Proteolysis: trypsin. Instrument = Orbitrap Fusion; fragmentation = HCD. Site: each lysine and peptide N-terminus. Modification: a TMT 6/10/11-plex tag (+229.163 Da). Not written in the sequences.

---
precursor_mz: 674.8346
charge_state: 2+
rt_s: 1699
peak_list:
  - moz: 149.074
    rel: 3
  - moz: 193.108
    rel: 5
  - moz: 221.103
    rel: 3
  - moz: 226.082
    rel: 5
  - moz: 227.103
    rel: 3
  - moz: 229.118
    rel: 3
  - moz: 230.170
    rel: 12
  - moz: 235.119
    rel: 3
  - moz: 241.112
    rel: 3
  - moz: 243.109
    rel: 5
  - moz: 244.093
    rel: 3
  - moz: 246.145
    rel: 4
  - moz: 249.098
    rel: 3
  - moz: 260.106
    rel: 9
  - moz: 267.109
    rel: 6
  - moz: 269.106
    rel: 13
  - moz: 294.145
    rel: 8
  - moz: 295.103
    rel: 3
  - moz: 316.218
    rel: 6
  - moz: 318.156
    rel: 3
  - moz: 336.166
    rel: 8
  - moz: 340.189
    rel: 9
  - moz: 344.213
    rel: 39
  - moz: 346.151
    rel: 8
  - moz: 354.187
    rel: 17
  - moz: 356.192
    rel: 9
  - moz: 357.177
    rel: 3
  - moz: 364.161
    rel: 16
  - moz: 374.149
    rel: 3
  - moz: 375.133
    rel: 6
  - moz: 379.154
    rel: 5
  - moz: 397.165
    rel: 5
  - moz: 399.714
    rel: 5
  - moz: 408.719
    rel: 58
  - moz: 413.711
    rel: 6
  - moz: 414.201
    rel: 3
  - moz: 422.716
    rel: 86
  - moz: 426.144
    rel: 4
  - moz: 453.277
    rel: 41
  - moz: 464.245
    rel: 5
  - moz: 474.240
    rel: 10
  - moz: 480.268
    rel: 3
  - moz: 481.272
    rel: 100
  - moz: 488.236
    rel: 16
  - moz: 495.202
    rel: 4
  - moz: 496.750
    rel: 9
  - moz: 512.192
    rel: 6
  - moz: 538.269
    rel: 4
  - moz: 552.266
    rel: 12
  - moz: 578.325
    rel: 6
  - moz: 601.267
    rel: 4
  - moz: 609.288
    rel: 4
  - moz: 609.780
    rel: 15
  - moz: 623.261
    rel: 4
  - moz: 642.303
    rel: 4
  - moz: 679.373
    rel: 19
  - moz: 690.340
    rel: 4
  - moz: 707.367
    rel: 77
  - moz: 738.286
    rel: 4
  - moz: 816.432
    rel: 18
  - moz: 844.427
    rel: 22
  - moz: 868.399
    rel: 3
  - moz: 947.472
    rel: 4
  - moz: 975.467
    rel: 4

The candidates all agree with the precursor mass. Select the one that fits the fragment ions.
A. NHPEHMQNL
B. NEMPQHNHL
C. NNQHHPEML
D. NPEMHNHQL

Choice A (NHPEHMQNL).

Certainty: 99%
Fragment matches:
ion	m/z
y2 +NL	246.145
y5 +HMQ	642.303
y7 +PE	868.399
b1 +N	344.213
b2 +H	481.272
b3 +P	578.325
b4 +E	707.367
b4++	354.187
b5 +H	844.427
b5++	422.716
b6 +M	975.467
b6++	488.236
b7++ +Q	552.266
b8++ +N	609.288
y2-NH3	229.118
y3-H2O	356.192
y3-NH3	357.177
b2-NH3	464.245
b4-NH3	690.340
b5-H2O++	413.711
b5-NH3++	414.201
a1	316.218
a2	453.277
a4	679.373
a5	816.432
a6	947.472
internal-PE	227.103
internal-HP	235.119
internal-HM-CO	241.112
internal-QN	243.109
internal-EH-H2O	249.098
internal-MQ	260.106
internal-EH	267.109
internal-HM	269.106
internal-HPE-H2O	346.151
internal-HPE	364.161
internal-MQN	374.149
internal-HMQ	397.165
internal-PEHM	495.202
internal-PEHMQ	623.261
cleaved tag	230.170